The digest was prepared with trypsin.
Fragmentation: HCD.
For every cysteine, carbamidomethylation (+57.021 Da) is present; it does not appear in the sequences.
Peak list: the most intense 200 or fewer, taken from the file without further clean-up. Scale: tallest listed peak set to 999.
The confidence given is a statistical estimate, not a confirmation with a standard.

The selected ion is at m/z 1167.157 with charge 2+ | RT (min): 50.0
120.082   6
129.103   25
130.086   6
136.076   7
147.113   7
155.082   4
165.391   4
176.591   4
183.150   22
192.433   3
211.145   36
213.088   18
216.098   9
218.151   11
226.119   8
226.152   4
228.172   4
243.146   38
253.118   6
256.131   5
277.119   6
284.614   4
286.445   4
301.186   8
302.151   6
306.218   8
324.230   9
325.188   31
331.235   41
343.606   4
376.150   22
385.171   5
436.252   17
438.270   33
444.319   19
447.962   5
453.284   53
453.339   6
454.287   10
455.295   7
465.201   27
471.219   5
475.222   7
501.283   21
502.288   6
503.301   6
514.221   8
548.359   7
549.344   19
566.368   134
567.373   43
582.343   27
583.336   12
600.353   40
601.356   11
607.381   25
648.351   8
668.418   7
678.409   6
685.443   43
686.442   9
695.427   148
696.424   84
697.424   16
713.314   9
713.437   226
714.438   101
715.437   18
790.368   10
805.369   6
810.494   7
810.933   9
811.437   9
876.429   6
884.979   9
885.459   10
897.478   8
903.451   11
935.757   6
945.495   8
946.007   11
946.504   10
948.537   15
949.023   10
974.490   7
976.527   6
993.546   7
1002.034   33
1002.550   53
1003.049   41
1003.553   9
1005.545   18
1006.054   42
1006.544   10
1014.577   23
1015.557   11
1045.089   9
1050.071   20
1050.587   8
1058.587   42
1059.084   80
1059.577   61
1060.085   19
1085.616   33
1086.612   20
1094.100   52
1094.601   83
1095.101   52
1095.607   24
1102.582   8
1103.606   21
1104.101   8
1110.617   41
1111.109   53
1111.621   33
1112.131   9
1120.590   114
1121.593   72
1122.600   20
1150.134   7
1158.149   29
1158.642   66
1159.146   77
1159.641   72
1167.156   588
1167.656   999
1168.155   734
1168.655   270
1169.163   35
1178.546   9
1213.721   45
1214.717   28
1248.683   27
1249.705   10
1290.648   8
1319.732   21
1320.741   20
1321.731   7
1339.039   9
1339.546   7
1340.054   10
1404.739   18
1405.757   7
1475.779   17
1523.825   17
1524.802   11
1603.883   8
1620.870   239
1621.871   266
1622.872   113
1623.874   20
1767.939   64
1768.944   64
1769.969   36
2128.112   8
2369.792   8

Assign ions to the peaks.
120.08 F immonium
129.10 y1-H2O
130.09 y1-NH3
136.08 Y immonium
147.11 y1
155.08 int(PG)
183.15 a2
211.15 b2
218.15 y2
243.15 int(NK)
256.13 int(PGT)
302.15 int(FPG)
306.22 b3-H2O
324.23 b3
325.19 int(PLN)
331.24 y3
385.17 int(PGTE)
438.27 b4
444.32 y4
453.28 int(PLNK)
454.29 int(PLNK) M+1
455.30 int(PLNK) M+2
501.28 int(PGFAK)
502.29 int(PGFAK) M+1
503.30 int(LNKF)
548.36 b5-H2O
549.34 b5-NH3
566.37 b5
567.37 b5 M+1
600.35 int(PLNKF)
601.36 int(PLNKF) M+1
607.38 y5
685.44 a6
686.44 a6 M+1
695.43 b6-H2O
696.42 b6-H2O M+1
697.42 b6-H2O M+2
713.44 b6
714.44 b6 M+1
715.44 b6 M+2
810.49 b7
810.93 y15^2
811.44 y15^2 M+1
945.50 b17^2
948.54 y17^2
1002.03 b18^2
1005.55 y18^2
1014.58 b9
1050.07 b19-NH3^2
1058.59 b19^2
1059.08 b19^2 M+1
1059.58 b19^2 M+2
1060.09 b19^2 M+3
1085.62 b10
1086.61 b10 M+1
1094.10 b20^2
1094.60 b20^2 M+1
1095.10 b20^2 M+2
1095.61 b20^2 M+3
1102.58 y10-H2O
1110.62 y20^2
1111.11 y20^2 M+1
1120.59 y10
1121.59 y10 M+1
1122.60 y10 M+2
1158.15 prec-H2O^2
1158.64 prec-NH3^2
1159.15 prec-NH3^2 M+1
1159.64 prec-NH3^2 M+2
1167.16 prec^2
1167.66 prec^2 M+1
1168.16 prec^2 M+2
1168.66 prec^2 M+3
1213.72 b11
1214.72 b11 M+1
1248.68 y11
1319.73 y12
1320.74 y12 M+1
1523.83 y14
1620.87 y15
1621.87 y15 M+1
1622.87 y15 M+2
1623.87 y15 M+3
1767.94 y16
1768.94 y16 M+1

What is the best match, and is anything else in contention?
{"IPLNKFPGFAKPGTEQ(deam)YLLAK": "almost certain"}

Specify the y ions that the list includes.
y1, y2, y3, y4, y5, y10, y11, y12, y14, y15, y16, y17, y18 and y20.

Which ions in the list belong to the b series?
b2, b3, b4, b5, b6, b7, b9, b10, b11, b17, b18, b19 and b20.